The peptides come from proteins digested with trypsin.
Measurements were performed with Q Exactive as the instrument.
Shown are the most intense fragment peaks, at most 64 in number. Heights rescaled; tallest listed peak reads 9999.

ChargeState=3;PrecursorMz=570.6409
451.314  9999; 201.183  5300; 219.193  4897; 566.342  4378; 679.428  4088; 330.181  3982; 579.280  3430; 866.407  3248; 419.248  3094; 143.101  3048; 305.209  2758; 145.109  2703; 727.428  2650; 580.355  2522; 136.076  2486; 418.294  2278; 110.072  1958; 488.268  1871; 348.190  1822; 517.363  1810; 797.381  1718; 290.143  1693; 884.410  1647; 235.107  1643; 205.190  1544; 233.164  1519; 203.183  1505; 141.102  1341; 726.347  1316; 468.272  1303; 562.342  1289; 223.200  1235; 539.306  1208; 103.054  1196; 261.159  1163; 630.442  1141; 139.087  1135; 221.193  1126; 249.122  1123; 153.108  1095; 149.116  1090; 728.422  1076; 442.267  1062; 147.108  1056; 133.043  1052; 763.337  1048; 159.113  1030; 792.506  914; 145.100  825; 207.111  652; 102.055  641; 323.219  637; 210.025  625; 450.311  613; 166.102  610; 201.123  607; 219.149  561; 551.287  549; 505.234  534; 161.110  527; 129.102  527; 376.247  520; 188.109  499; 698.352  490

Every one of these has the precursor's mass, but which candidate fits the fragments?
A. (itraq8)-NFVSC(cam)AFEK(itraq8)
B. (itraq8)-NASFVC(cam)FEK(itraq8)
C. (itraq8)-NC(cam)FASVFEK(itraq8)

The peptide is (itraq8)-NC(cam)FASVFEK(itraq8) (C).

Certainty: confident, 99%
Peak identities:
* 451.314 = y1
* 579.280 = b2
* 866.407 = b5-H2O
* 419.248 = b1
* 305.209 = cleaved tag
* 727.428 = y3
* 580.355 = y2
* 797.381 = b4
* 884.410 = b5
* 726.347 = b3
* 562.342 = y2-H2O
* 133.043 = C(cam) immonium
* 102.055 = E immonium
* 551.287 = a2
* 698.352 = a3